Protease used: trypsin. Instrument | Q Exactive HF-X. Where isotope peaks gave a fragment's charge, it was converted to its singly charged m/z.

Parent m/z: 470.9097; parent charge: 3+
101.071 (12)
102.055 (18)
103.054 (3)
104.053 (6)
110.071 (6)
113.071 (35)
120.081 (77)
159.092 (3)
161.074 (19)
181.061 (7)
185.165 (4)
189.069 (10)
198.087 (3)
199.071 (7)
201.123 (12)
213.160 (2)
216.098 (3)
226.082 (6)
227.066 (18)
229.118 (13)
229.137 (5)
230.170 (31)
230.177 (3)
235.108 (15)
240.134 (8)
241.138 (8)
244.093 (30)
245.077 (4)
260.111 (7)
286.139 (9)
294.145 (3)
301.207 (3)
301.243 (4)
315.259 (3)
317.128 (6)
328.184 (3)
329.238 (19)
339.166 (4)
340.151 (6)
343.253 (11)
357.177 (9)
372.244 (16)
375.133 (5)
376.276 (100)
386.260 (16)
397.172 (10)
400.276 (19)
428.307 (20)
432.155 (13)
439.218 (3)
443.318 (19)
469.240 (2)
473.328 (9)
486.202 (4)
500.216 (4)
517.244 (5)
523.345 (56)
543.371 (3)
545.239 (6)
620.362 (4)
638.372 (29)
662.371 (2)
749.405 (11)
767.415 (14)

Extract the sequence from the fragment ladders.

With a charge of 3+, the precursor at m/z 470.9097 amounts to 1409.707 Da as a neutral molecule.

With water plus a proton (19.018) as the starting point, the y ladder from the C-terminus reads:
y1 376.276: +357.258 = K(+229.16)
y2 523.345: +147.069 = F
y3 638.372: +115.027 = D
y4 767.415: +129.043 = E
Going from the last y ion to the whole peptide (MH+): 643.30 = an unresolved gap

The b-ion series, read from the N-terminus, with a start of 1.007 (one proton):
b2 189.069: +188.062 = possibly G + M, or S + T
b3 317.128: +128.059 = Q
b4 432.155: +115.027 = D
b5 545.239: +113.084 = L/I

b 545.239 plus y 767.415 differs from the neutral mass plus two protons by 99.07 = V

What the steps support is [188.062 Da]QDLVEDFK(+229.16); they leave the rest open. Read L as L or I.

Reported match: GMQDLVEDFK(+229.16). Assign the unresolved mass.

188.062: GM, 188.062 by calculation
Its calculated mass is 1409.706 Da, and the precursor gives 1409.707.

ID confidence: very strong, 99%
Fragment matches: y1 376.28 | imm(F) 120.08 | y2 523.35 | tag ion 230.17 | int(QD) 244.09 | y3 638.37 | a2 161.07 | imm(E) 102.06 | int(ED-H2O) 227.07 | y4 767.42 | b4 432.16 | int(DL) 229.12 | imm(Q) 101.07 | int(DL-CO) 201.12 | y4-H2O 749.41 | b2 189.07 | int(QDL) 357.18 | b3 317.13 | b5 545.24 | imm(M) 104.05 | int(MQD) 375.13 | a5 517.24 | int(ED) 245.08 | y3-H2O 620.36 | int(LV-CO) 185.17 | int(DLV) 328.18 | int(QD-CO) 216.10 | int(LV) 213.16